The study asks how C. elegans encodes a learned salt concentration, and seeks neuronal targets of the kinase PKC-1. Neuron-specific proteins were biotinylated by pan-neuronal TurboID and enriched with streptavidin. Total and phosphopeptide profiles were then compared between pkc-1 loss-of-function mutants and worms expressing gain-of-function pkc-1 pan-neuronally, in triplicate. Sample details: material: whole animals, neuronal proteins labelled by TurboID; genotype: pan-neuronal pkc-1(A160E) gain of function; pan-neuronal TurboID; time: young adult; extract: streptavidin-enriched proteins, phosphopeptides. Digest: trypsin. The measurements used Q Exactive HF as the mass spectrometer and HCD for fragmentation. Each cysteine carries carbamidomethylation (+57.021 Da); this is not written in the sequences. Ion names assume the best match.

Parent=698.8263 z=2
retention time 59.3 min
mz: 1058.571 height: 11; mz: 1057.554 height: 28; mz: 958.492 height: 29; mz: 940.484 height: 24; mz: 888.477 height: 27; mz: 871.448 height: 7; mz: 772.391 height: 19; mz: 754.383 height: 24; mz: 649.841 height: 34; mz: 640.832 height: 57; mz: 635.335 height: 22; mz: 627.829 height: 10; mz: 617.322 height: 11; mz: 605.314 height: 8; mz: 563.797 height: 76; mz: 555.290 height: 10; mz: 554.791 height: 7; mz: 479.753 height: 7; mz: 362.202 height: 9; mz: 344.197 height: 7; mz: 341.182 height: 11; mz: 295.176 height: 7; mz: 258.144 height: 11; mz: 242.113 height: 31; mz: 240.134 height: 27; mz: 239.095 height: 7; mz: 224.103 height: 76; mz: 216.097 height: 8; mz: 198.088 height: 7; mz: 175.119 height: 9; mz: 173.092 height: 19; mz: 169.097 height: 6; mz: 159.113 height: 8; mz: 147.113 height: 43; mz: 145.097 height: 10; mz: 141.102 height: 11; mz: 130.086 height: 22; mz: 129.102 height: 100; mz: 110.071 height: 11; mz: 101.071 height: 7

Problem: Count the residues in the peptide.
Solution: Residue count: 13.

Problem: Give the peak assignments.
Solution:
y(1) 147.113
y(3) 362.202
y(6) 635.335
y(7) 772.391
y(8) 871.448
y(9) 958.492
y(9)^2 479.753
y(10) 1057.554
b(2) 173.092
y(1)-H2O 129.102
y(1)-NH3 130.086
y(2)-NH3 258.144
y(3)-H2O 344.197
y(6)-H2O 617.322
y(7)-H2O 754.383
y(9)-H2O 940.484
y(11)-H3PO4^2 563.797
b(3)-H3PO4 242.113
b(4)-H3PO4 341.182
a(2) 145.097
p-H3PO4^2 649.841
internal SQ-H2O 198.088
internal SQ 216.097
imm Q 101.071
imm H 110.071

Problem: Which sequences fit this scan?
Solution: ATS(ph)VSVHSSVSQK - 99%

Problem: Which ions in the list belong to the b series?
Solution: b2.

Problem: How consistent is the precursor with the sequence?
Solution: Theory gives m/z 698.8270; the error is then -1.1 ppm.

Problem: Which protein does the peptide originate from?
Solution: ZM domain-containing protein (hpo-34, K8FDY0), residues 95 to 107.

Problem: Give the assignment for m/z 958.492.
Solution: The identity of the m/z 958.492 peak is y(9): the last 9 residues (SVHSSVSQK), charge 1+.